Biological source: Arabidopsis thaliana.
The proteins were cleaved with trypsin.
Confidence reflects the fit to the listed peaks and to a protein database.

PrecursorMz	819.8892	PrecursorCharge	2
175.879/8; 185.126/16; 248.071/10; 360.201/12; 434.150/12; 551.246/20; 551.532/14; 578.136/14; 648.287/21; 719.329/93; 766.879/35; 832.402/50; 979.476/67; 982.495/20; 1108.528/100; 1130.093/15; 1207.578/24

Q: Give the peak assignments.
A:
mz,ion
185.126,b2
248.071,int SC[Carbamidomethyl]
360.201,y3
648.287,y5
719.329,y6
832.402,y7
979.476,y8
1108.528,y9
1207.578,y10

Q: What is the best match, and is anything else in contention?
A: LASC[Carbamidomethyl]VEFLAQC[Carbamidomethyl]NAR, secure

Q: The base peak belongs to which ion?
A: m/z 1108.528: y9, the last 9 residues (EFLAQCNAR), charge 1+.